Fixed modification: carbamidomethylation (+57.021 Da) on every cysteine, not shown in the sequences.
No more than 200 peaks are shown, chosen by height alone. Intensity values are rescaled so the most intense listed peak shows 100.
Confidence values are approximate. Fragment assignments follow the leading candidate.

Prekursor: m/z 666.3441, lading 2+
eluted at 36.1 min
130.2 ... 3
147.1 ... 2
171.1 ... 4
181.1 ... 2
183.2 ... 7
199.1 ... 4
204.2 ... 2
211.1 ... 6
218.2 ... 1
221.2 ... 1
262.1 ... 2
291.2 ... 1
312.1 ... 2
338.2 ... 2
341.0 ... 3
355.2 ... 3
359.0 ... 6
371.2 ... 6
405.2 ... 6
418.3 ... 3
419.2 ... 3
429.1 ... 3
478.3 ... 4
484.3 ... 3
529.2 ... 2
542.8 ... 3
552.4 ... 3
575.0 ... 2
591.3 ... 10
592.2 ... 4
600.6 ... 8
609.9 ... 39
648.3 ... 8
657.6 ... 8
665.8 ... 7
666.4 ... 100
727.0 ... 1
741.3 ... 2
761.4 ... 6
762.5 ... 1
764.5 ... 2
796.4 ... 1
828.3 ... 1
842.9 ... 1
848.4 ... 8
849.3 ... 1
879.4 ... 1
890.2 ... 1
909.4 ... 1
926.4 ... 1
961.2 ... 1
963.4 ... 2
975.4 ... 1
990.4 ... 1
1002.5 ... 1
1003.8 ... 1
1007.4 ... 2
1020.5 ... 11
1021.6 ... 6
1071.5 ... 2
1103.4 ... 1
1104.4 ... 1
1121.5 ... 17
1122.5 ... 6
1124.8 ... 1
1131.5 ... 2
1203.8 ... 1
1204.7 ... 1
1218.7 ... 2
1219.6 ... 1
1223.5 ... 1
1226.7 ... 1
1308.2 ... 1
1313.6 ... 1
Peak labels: 130.2 is y1-17, 147.1 is y1, 183.2 is a2, 204.2 is y2, 211.1 is b2, 291.2 is y3, 312.1 is b3, 405.2 is y4, 484.3 is b5, 591.3 is y6, 592.2 is y6 iso1, 609.9 is y13^2, 657.6 is precursor-18^2, 741.3 is b8, 761.4 is y8, 762.5 is y8 iso1, 828.3 is b9, 848.4 is y9, 849.3 is y9 iso1, 909.4 is b10-18, 963.4 is y10, 1002.5 is y11-18, 1020.5 is y11, 1021.6 is y11 iso1, 1121.5 is y12, 1122.5 is y12 iso1
Peptide call: LPTGDSAVSVNSGK
Assignment confidence: 0.99
Runners-up: none close
Chemical formula: C55H94N16O22
Calculated mass: 1330.6729 Da
Error: +0.6 ppm
Explained intensity: 43%
From protein: Uncharacterized protein si:ch211-106k21.5 isoform X1 (si:ch211-106k21.5, A0A8M1Q782)
Location: 282-295
Organism: Danio rerio
Measured neutral mass: 1330.674 Da

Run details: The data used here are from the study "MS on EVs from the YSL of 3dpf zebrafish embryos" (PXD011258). The analysed material came from Danio rerio. The sample: material: extracellular vesicles. Proteins were proteolysed with trypsin. MS2 spectra: HCD, acquired on LTQ Orbitrap. Fragment m/z values are accurate only to about 0.5.